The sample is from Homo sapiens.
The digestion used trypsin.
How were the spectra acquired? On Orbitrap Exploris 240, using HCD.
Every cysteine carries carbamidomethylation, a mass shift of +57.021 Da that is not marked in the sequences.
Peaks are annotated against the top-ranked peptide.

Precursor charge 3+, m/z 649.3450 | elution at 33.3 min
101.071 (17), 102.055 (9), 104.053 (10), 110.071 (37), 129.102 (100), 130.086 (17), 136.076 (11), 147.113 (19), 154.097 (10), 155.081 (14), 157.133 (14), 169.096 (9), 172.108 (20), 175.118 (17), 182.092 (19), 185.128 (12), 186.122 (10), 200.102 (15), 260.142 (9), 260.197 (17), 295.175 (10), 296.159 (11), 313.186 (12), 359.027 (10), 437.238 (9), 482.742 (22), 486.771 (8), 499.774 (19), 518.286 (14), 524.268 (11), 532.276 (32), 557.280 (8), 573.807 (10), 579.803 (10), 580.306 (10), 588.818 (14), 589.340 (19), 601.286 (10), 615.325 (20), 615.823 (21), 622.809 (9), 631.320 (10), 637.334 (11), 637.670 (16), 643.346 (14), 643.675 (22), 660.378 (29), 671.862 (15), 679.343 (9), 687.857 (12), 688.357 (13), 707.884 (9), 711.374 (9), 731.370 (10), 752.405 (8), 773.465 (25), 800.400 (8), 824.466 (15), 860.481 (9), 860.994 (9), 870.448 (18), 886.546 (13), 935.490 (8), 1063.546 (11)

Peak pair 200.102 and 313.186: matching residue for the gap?
The distance between the peaks is 113.084, which fits the residue mass of leucine or isoleucine (L/I), 113.084.

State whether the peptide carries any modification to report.
Yes, it carries deamidation on N7.

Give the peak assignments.
129.102	y1-H2O
110.071	imm H
643.675	p-NH3^3+
172.108	a2
182.092	b2-H2O
147.113	y1
130.086	y1-NH3
260.197	y2
101.071	a1
200.102	b2
824.466	y7
643.346	p-H2O^3+
688.357	y12^2+ 13C
313.186	b3
687.857	y12^2+
296.159	b3-NH3
573.807	y10^2+
104.053	imm M
631.320	y11^2+
295.175	b3-H2O
102.055	imm E
711.374	y6
622.809	y11-NH3^2+
679.343	y12-NH3^2+
935.490	y8-NH3

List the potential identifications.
{"QAIMKLN[Deamidated]GHQLENHALK": "98%"}

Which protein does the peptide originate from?
Insulin-like growth factor 2 mRNA-binding protein 1 (IGF2BP1, Q9NZI8), residues 134 to 150.

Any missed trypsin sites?
Missed sites: 1, after K5.

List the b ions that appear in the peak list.
b2 and b3.

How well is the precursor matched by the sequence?
The calculated m/z equals 649.3474; accordingly, the error equals -3.7 ppm.